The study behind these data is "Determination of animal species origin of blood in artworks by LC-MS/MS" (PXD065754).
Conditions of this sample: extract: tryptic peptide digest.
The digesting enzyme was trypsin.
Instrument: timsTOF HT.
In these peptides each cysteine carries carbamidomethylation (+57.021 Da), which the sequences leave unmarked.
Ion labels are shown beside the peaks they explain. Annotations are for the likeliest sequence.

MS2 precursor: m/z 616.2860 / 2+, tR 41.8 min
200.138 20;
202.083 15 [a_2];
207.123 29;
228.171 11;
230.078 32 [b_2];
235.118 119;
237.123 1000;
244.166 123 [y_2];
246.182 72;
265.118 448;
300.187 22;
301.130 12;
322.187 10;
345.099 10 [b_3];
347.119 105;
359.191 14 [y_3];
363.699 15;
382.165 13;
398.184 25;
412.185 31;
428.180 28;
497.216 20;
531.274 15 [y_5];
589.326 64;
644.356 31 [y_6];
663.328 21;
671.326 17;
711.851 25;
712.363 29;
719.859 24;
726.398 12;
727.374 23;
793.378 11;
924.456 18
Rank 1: DNDGWITADPK
Estimated confidence: 90%
Modified residues: none
Calculated monoisotopic mass: 1230.5517 Da
Share of listed intensity explained: 10%
Observed mass: 1230.557 Da
Order not shown by the fragments: D1-N2, G4-W5, T7-A8, P10-K11